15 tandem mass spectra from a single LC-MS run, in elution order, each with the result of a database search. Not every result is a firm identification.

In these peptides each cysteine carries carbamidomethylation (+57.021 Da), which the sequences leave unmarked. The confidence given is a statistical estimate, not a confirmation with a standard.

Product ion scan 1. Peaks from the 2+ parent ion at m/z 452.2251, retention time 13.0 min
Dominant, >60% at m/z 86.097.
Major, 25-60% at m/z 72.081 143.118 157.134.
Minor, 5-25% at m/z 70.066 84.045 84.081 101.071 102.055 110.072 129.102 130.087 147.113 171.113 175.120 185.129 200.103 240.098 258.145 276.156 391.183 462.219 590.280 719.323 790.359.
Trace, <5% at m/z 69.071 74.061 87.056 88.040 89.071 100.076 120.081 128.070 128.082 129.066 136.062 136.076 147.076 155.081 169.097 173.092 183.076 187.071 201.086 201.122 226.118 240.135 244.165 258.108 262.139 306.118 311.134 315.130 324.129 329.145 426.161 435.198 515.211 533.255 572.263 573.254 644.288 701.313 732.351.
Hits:
1) IAEQADEK	99%
Mass error: +1.2 ppm; Explained intensity: 63%; Bonds covered: 7 of 7
Peak annotations: 84.045 (immonium E-H2O), 84.081 (immonium K-NH3), 86.097 (immonium L/I), 88.040 (immonium D), 101.071 (immonium Q), 102.055 (immonium E), 129.102 (y1-H2O), 130.087 (y1-NH3), 147.113 (y1), 157.134 (a2), 173.092 (internal AE-CO), 183.076 (internal AE-H2O), 185.129 (b2), 187.071 (internal AD), 200.103 (internal QA), 201.086 (internal AE), 240.098 (internal EQ-H2O), 258.108 (internal EQ), 258.145 (y2-H2O), 276.156 (y2), 311.134 (internal AEQ-H2O), 315.130 (internal QAD), 329.145 (internal AEQ), 391.183 (y3), 462.219 (y4), 572.263 (y5-H2O), 573.254 (y5-NH3), 590.280 (y5), 701.313 (y6-H2O), 719.323 (y6), 790.359 (y7)

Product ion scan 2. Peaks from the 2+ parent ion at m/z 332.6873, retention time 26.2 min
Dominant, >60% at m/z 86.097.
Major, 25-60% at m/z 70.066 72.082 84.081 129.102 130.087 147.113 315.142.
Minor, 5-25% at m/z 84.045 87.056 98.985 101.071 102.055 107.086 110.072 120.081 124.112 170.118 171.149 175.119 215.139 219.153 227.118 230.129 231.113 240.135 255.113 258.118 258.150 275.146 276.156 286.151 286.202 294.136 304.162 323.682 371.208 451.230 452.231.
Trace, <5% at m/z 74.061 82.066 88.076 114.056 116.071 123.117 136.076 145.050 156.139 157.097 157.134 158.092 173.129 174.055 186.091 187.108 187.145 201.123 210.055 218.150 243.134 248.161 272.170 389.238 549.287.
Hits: not identified

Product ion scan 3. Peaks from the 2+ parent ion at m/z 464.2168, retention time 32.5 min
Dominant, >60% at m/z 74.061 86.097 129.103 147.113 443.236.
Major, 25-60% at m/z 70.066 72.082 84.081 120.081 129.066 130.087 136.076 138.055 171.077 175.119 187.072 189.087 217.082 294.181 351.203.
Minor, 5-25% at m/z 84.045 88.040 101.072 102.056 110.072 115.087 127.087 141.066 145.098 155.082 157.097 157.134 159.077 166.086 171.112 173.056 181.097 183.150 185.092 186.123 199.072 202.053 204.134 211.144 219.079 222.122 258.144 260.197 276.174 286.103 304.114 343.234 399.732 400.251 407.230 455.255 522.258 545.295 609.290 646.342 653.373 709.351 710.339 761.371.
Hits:
1) YCIEGASK	45%
2) AM[Oxidation]NSVDFK	5%
The evidence is split between these peptides.
Peak annotations, taking the likeliest candidate: 84.045 (immonium E-H2O), 84.081 (immonium K-NH3), 86.097 (immonium L/I), 102.056 (immonium E), 129.103 (y1-H2O), 130.087 (y1-NH3), 136.076 (immonium Y), 147.113 (y1)

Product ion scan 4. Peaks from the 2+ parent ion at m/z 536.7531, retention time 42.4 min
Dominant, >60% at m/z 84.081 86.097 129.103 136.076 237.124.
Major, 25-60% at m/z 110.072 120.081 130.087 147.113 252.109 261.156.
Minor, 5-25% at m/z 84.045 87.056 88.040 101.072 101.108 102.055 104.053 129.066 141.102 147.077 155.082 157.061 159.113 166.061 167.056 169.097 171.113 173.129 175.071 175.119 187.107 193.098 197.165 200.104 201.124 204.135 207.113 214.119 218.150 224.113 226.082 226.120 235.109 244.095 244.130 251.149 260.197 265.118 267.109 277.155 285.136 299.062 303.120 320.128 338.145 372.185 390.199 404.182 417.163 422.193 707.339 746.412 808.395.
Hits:
1) TYTSMVENK	99%
Mass error: +0.9 ppm; Explained intensity: 51%; Bonds covered: 5 of 8; From protein: ADP-ribosylation factor-related protein 1 (CELE_R186.3, Q22013); Species: Caenorhabditis elegans
Peak annotations: 84.045 (immonium E-H2O), 84.081 (immonium K-NH3), 87.056 (immonium N), 101.108 (immonium K), 102.055 (immonium E), 104.053 (immonium M), 129.103 (y1-H2O), 130.087 (y1-NH3), 136.076 (immonium Y), 147.113 (y1), 237.124 (a2), 244.130 (y2-NH3), 261.156 (y2), 265.118 (b2), 320.128 (internal TSM), 372.185 (y3-H2O), 390.199 (y3), 707.339 (y6), 808.395 (y7)

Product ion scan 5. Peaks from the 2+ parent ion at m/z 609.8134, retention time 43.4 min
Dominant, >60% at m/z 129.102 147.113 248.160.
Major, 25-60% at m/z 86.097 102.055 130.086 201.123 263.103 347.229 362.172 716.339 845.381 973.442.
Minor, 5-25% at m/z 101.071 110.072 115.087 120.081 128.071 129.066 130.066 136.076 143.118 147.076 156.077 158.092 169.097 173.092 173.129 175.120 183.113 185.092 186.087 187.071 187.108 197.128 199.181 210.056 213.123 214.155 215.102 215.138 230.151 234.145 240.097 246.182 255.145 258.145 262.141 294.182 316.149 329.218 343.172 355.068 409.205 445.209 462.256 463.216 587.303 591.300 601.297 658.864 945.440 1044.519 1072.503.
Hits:
1) RADMLEEQVK	99%
Mass error: +4.0 ppm; Explained intensity: 42%; Bonds covered: 6 of 9; From protein: Transmembrane protein 245 (CELE_M01F1.4, Q21453); Species: Caenorhabditis elegans
Peak annotations: 86.097 (immonium L/I), 101.071 (immonium Q), 102.055 (immonium E), 129.102 (y1-H2O), 130.086 (y1-NH3), 147.113 (y1), 246.182 (y2), 343.172 (b3), 587.303 (b5), 601.297 (precursor-NH3 2+), 716.339 (b6), 845.381 (b7), 945.440 (a8), 973.442 (b8), 1044.519 (a9), 1072.503 (b9)

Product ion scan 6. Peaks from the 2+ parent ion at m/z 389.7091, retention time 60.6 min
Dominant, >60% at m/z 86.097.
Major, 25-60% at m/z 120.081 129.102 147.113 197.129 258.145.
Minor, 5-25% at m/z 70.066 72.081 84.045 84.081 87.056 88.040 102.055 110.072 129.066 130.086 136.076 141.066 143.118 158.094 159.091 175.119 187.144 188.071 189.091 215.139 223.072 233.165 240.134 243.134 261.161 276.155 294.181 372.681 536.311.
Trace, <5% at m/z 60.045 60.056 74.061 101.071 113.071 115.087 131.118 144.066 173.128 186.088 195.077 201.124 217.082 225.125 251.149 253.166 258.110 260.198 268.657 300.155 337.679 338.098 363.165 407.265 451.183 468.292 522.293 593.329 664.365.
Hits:
1) NAADLFK	95%
Mass error: +2.0 ppm; Explained intensity: 54%; Bonds covered: 6 of 6; From protein: TPR_MLP1_2 domain-containing protein (npp-21, Q5WRT9); Species: Caenorhabditis elegans
Peak annotations: 84.081 (immonium K-NH3), 86.097 (immonium L/I), 87.056 (a1), 88.040 (immonium D), 120.081 (immonium F), 129.102 (y1-H2O), 130.086 (y1-NH3), 147.113 (y1), 158.094 (a2), 186.088 (b2), 233.165 (internal LF-CO), 258.110 (internal AAD), 261.161 (internal LF), 294.181 (y2), 300.155 (internal ADL), 407.265 (y3), 522.293 (y4), 593.329 (y5), 664.365 (y6)

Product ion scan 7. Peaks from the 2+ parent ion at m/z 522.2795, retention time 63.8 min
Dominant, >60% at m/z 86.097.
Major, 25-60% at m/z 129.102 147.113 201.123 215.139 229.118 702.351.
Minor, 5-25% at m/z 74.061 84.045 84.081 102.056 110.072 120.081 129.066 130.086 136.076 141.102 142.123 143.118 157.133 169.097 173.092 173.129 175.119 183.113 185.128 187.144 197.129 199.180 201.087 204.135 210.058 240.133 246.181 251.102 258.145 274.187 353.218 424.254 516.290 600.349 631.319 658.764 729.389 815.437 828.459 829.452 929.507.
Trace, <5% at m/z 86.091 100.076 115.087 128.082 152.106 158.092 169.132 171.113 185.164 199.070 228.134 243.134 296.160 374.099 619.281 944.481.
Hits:
1) VEIADLNNR	99%
Mass error: +3.6 ppm; Explained intensity: 39%; Bonds covered: 6 of 8; From protein: Intermediate filament protein ifd-2 (ifd-2, Q19782); Species: Caenorhabditis elegans
Peak annotations: 84.045 (immonium E-H2O), 86.097 (immonium L/I), 102.056 (immonium E), 158.092 (y1-NH3), 175.119 (y1), 201.123 (a2), 229.118 (b2), 516.290 (y4), 631.319 (y5), 702.351 (y6), 815.437 (y7), 944.481 (y8)

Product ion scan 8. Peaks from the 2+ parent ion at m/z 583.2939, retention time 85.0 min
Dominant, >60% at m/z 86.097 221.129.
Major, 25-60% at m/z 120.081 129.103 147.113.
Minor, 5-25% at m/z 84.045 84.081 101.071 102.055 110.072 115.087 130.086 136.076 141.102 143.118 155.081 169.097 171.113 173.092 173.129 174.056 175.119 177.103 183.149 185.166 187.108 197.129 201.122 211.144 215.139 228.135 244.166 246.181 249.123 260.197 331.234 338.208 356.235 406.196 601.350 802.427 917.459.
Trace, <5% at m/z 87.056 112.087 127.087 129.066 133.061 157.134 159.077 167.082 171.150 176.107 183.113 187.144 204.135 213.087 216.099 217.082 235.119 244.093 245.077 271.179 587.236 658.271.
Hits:
1) TFDDENLALK	98%
Mass error: +6.0 ppm; Explained intensity: 57%; Bonds covered: 5 of 9; From protein: Peptidyl-prolyl cis-trans isomerase 8 (cyn-8, P52016); Species: Caenorhabditis elegans
Peak annotations: 84.045 (immonium E-H2O), 84.081 (immonium K-NH3), 86.097 (immonium L/I), 87.056 (immonium N), 102.055 (immonium E), 120.081 (immonium F), 129.103 (y1-H2O), 130.086 (y1-NH3), 147.113 (y1), 216.099 (internal EN-CO), 217.082 (internal DE-CO), 221.129 (a2), 228.135 (internal NL), 244.093 (internal EN), 245.077 (internal DE), 249.123 (b2), 260.197 (y2), 331.234 (y3), 802.427 (y7), 917.459 (y8)

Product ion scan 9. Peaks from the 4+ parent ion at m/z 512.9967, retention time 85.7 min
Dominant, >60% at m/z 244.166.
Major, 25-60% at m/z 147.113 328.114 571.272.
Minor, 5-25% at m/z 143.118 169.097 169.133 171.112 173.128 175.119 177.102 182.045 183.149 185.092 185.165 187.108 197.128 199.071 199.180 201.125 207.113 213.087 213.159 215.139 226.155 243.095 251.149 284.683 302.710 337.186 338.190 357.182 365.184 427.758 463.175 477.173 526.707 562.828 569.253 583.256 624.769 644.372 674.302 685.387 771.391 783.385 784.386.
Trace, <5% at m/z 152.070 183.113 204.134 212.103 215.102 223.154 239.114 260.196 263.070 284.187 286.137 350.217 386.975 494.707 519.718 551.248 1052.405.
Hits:
1) VDM[Oxidation]EDAHTHLLSLPDDPK	90%
Mass error: +2.7 ppm; Explained intensity: 45%; Bonds covered: 7 of 17; From protein: Probable protein phosphatase 2C T23F11.1 (ppm-2, P49596); Species: Caenorhabditis elegans
Peak annotations: 147.113 (y1), 187.108 (a2), 215.102 (b2), 226.155 (y2-H2O), 244.166 (y2), 286.137 (y5 2+), 328.114 (internal PDD), 526.707 (b9 2+), 571.272 (y5), 583.256 (b10 2+), 674.302 (b12-H2O 2+), 771.391 (y7), 1052.405 (b9)

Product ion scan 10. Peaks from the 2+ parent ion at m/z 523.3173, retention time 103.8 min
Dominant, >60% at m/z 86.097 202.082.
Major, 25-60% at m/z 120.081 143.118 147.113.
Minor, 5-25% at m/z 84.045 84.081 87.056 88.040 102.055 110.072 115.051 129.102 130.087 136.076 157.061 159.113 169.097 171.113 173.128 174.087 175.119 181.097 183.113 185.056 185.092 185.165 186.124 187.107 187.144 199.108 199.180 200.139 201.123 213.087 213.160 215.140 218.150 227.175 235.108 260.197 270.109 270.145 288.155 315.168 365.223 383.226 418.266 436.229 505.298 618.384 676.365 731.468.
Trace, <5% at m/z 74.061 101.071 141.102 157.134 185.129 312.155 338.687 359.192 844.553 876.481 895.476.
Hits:
1) SNILISSLAK	99%
Mass error: +2.0 ppm; Explained intensity: 54%; Bonds covered: 7 of 9; From protein: Wings apart-like protein homolog 1 (wapl-1, H2L0H5); Species: Caenorhabditis elegans
Peak annotations: 84.081 (immonium K-NH3), 86.097 (immonium L/I), 87.056 (immonium N), 129.102 (y1-H2O), 130.087 (y1-NH3), 147.113 (y1), 157.134 (internal LA-CO), 174.087 (a2), 185.056 (b2-NH3), 185.129 (internal LA), 199.180 (internal IL-CO), 200.139 (y2-H2O), 201.123 (y2-NH3), 202.082 (b2), 218.150 (y2), 227.175 (internal IL), 270.145 (internal ISS-H2O), 288.155 (internal ISS), 315.168 (b3), 359.192 (internal SSLA), 418.266 (y4), 505.298 (y5), 618.384 (y6), 731.468 (y7), 844.553 (y8)

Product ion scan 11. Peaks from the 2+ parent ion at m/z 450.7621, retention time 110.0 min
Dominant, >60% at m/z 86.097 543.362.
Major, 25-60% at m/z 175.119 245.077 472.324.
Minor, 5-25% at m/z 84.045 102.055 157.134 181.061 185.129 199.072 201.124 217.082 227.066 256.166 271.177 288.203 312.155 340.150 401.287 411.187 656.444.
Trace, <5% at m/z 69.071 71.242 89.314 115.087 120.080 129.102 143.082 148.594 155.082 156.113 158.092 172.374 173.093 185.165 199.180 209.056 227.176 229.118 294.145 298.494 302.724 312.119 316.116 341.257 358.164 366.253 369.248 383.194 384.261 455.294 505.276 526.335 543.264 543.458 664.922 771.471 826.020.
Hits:
1) EDIAALLR	98%
Mass error: +2.2 ppm; Explained intensity: 85%; Bonds covered: 7 of 7
Peak annotations: 84.045 (immonium E-H2O), 86.097 (immonium L/I), 102.055 (a1), 115.087 (internal AA-CO), 143.082 (internal AA), 157.134 (internal IA-CO), 158.092 (y1-NH3), 175.119 (y1), 185.129 (internal IA), 199.180 (internal LL-CO), 201.124 (internal DI-CO), 217.082 (a2), 227.066 (b2-H2O), 227.176 (internal LL), 229.118 (internal DI), 245.077 (b2), 256.166 (internal IAA), 271.177 (y2-NH3), 288.203 (y2), 340.150 (b3-H2O), 358.164 (b3), 369.248 (internal IAAL), 384.261 (y3-NH3), 401.287 (y3), 411.187 (b4-H2O), 455.294 (y4-NH3), 472.324 (y4), 526.335 (y5-NH3), 543.362 (y5), 656.444 (y6), 771.471 (y7)

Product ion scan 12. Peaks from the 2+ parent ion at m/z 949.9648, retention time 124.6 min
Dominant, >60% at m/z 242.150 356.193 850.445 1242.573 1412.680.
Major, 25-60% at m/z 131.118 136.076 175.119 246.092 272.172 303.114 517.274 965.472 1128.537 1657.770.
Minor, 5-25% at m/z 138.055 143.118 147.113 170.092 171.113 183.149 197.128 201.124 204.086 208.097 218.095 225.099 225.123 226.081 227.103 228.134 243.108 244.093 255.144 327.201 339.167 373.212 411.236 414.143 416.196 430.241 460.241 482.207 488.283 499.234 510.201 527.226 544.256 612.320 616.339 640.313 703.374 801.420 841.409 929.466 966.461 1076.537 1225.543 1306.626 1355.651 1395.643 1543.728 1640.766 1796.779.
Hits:
1) LQNMGINYDFSVSGTPR	90%
Mass error: +8.3 ppm; Explained intensity: 76%; Bonds covered: 14 of 16; From protein: RRM domain-containing protein (nifk-1, Q22135); Species: Caenorhabditis elegans
Peak annotations: 136.076 (immonium Y), 143.118 (internal GI-CO), 171.113 (internal GI), 175.119 (y1), 218.095 (internal NM-CO), 225.123 (b2-NH3), 228.134 (internal IN), 242.150 (b2), 243.108 (internal QN), 246.092 (internal NM), 255.144 (y2-NH3), 272.172 (y2), 303.114 (internal NMG), 339.167 (b3-NH3), 356.193 (b3), 416.196 (internal NMGI), 430.241 (y4), 517.274 (y5), 527.226 (b5-NH3), 544.256 (b5), 616.339 (y6), 640.313 (b6-NH3), 703.374 (y7), 850.445 (y8), 965.472 (y9), 1128.537 (y10), 1225.543 (y11-NH3), 1242.573 (y11), 1355.651 (y12), 1395.643 (y13-NH3), 1412.680 (y13), 1543.728 (y14), 1657.770 (y15)

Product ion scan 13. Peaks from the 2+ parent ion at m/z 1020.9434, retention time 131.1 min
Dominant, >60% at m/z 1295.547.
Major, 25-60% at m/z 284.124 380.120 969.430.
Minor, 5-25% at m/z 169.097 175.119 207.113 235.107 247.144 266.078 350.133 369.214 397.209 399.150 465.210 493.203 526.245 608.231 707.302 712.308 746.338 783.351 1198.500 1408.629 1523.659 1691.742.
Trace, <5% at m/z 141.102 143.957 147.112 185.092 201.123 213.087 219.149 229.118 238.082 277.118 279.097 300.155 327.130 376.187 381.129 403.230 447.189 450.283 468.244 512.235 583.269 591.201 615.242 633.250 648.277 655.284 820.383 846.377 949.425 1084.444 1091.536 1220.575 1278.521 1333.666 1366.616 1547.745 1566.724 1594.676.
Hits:
1) AYDPADLPNDWAGEGMYR	99%
Mass error: +1.9 ppm; Explained intensity: 69%; Bonds covered: 14 of 17; From protein: Probable endochitinase (cht-1, Q11174); Species: Caenorhabditis elegans
Peak annotations: 141.102 (internal PA-CO), 169.097 (internal PA), 175.119 (y1), 185.092 (internal DP-CO), 201.123 (internal DL-CO), 207.113 (a2), 213.087 (internal DP), 229.118 (internal DL), 235.107 (b2), 279.097 (internal YD), 284.124 (internal DPA), 300.155 (internal ADL), 327.130 (internal PND), 350.133 (b3), 397.209 (internal PADL), 399.150 (internal DPAD), 447.189 (b4), 526.245 (y4), 615.242 (b6-H2O), 633.250 (b6), 648.277 (y11 2+), 655.284 (y5), 712.308 (y6), 746.338 (b7), 783.351 (y7), 846.377 (y15 2+), 969.430 (y8), 1084.444 (y9), 1198.500 (y10), 1278.521 (y11-NH3), 1295.547 (y11), 1408.629 (y12), 1523.659 (y13), 1594.676 (y14), 1691.742 (y15)

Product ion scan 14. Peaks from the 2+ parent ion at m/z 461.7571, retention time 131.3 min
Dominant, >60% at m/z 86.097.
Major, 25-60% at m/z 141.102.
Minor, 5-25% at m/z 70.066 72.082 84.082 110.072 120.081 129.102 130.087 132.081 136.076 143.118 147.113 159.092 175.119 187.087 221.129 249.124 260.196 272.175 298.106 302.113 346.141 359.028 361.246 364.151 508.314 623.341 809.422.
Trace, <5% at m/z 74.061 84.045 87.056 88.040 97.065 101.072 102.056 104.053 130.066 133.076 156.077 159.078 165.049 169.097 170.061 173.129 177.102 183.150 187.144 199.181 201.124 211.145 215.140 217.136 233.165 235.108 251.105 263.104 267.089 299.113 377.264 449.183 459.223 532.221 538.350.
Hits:
1) LWDFTLK	98%
Mass error: +3.9 ppm; Explained intensity: 58%; Bonds covered: 6 of 6; From protein: Conserved oligomeric Golgi complex subunit 2 (cogc-2, Q21444); Species: Caenorhabditis elegans
Peak annotations: 74.061 (immonium T), 84.082 (immonium K-NH3), 86.097 (immonium L/I), 88.040 (immonium D), 120.081 (immonium F), 129.102 (y1-H2O), 130.087 (y1-NH3), 147.113 (y1), 159.092 (immonium W), 187.144 (internal TL-CO), 215.140 (internal TL), 221.129 (internal FT-CO), 235.108 (internal DF-CO), 249.124 (internal FT), 260.196 (y2), 263.104 (internal DF), 272.175 (a2), 302.113 (internal WD), 346.141 (internal DFT-H2O), 361.246 (y3), 364.151 (internal DFT), 449.183 (internal WDF), 508.314 (y4), 623.341 (y5), 809.422 (y6)

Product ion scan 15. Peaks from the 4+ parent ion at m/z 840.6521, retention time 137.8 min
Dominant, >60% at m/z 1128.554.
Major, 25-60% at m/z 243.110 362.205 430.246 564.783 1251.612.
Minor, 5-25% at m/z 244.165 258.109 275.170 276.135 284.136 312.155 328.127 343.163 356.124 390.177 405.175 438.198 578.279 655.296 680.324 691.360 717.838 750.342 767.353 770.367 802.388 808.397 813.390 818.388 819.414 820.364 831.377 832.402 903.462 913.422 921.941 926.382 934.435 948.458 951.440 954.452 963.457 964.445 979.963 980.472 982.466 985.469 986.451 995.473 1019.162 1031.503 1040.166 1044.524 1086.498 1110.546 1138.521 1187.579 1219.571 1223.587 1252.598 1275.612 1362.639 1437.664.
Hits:
1) NQFQELYHNNIAQM[Oxidation]LHSFPPDQLTDSGAK	90%
Mass error: +3.5 ppm; Explained intensity: 50%; Bonds covered: 13 of 28; From protein: E1 ubiquitin-activating enzyme (uba-1, Q27481); Species: Caenorhabditis elegans
Peak annotations: 243.110 (b2), 258.109 (internal QE), 275.170 (y3), 276.135 (internal QF), 362.205 (y4), 390.177 (b3), 405.175 (internal FQE), 438.198 (internal PPDQ), 564.783 (y11 2+), 578.279 (y6), 691.360 (y7), 802.388 (y8-NH3), 819.414 (y8), 921.941 (b15-H2O 2+), 934.435 (y9), 979.963 (y18 2+), 980.472 (y18 2+ 13C), 1031.503 (y10), 1110.546 (y11-H2O), 1128.554 (y11), 1275.612 (y12), 1362.639 (y13)

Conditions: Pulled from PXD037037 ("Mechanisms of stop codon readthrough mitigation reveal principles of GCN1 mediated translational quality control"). The study covers Caenorhabditis elegans and Homo sapiens. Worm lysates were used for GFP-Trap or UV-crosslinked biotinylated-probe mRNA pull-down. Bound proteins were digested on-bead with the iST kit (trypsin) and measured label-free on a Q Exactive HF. The digestion used trypsin. Acquisition: HCD on Q Exactive HF.